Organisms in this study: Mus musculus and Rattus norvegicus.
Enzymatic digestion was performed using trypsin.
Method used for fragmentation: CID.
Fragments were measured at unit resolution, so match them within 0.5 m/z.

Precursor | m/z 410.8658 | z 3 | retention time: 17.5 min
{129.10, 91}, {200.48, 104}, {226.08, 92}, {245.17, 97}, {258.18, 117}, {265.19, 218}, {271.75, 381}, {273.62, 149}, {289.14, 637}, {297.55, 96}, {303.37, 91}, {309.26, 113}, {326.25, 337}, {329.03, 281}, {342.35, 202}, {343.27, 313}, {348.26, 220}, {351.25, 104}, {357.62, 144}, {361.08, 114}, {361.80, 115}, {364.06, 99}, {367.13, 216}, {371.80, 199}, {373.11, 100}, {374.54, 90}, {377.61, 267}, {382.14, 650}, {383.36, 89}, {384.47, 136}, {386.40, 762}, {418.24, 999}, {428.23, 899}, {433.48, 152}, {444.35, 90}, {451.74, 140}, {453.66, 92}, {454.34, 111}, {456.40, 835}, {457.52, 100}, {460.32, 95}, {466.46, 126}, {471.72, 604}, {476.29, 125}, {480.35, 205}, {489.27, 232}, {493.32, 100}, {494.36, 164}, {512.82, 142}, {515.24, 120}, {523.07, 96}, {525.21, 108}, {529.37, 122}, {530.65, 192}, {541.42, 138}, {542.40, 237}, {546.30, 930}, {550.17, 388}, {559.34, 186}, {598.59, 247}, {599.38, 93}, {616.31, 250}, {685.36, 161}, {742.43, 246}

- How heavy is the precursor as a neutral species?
  Computed: 1229.576 Da. Method: (m/z − 1.00728) × 3.

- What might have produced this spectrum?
  1. KAEVPC[Carbamidomethyl]GAEGGR 99%

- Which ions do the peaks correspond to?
  289.14 → y3
418.24 → y4
489.27 → y5
546.30 → y6
273.62 → y6^2
451.74 → y9^2
428.23 → b4
685.36 → b6
343.27 → b6^2
742.43 → b7
371.80 → b7^2
471.72 → b9^2